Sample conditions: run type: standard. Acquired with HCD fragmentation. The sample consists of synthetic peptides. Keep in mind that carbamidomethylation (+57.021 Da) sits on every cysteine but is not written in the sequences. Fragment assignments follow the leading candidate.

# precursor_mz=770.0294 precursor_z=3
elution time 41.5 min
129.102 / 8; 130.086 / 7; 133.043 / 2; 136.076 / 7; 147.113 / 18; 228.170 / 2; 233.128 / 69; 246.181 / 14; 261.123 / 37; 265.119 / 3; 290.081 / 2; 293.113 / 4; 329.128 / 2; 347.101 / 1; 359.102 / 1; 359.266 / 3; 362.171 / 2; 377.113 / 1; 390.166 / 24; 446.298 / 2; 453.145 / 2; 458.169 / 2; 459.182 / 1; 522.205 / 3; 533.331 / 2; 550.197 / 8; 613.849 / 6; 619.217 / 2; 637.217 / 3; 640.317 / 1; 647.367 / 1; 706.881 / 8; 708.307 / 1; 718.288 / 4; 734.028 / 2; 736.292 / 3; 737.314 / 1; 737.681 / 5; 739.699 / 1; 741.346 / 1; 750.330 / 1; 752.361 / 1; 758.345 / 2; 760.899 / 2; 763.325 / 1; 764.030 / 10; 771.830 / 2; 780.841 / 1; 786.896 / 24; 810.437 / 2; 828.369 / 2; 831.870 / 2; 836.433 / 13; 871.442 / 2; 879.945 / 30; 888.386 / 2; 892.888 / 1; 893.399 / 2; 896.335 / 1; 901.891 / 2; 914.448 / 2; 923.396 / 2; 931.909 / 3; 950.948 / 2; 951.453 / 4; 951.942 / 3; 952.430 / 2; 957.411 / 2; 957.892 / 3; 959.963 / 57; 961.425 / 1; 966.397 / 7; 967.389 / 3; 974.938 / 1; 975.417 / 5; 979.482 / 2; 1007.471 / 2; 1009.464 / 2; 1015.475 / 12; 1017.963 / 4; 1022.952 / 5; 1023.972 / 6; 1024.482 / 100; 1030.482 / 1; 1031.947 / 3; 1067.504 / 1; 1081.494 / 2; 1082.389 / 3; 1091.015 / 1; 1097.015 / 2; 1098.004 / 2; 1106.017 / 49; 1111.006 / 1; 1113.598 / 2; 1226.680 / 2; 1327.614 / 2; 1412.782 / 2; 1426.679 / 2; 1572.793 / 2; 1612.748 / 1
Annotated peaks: 147.113 [y1]; 246.181 [y2]; 359.266 [y3]; 446.298 [y4]; 533.331 [y5]; 647.367 [y6]; 810.437 [y7]; 1113.598 [y9]; 1226.680 [y10]; 613.849 [y10(2+)]; 706.881 [y12(2+)]; 1572.793 [y13]; 786.896 [y13(2+)]; 836.433 [y14(2+)]; 879.945 [y15(2+)]; 959.963 [y16(2+)]; 1024.482 [y17(2+)]; 1106.017 [y18(2+)]; 737.681 [y18(3+)]; 261.123 [b2]; 390.166 [b3]; 550.197 [b4]; 736.292 [b6]; 896.335 [b7]; 1082.389 [b9]; 888.386 [b14(2+)]; 975.417 [b16(2+)]; 1031.947 [b17(2+)]; 1081.494 [b18(2+)]; 129.102 [y1-18]; 130.086 [y1-17]; 228.170 [y2-18]; 871.442 [y15-17(2+)]; 950.948 [y16-18(2+)]; 951.453 [y16-17(2+)]; 1015.475 [y17-18(2+)]; 1097.015 [y18-18(2+)]; 619.217 [b5-18]; 718.288 [b6-18]; 966.397 [b16-18(2+)]; 1022.952 [b17-18(2+)]; 233.128 [a2]; 362.171 [a3]; 522.205 [a4]; 708.307 [a6]; 764.030 [p-18(3+)]; 265.119 [internal-YE-28]; 290.081 [internal-EC]; 293.113 [internal-YE]; 347.101 [internal-CGE]; 359.102 [internal-ECS-18]; 377.113 [internal-ECS]; 453.145 [internal-YEC]; 133.043 [Imm-C(cam)]; 136.076 [Imm-Y]
Candidate: PYECSVCGELFRYNSSLVK
Confidence: 99%
PTMs: only the fixed ones
Theoretical neutral mass: 2307.0664 Da
Precursor error: -0.0 ppm
Share of listed intensity explained: 88%
Measured neutral mass: 2307.066 Da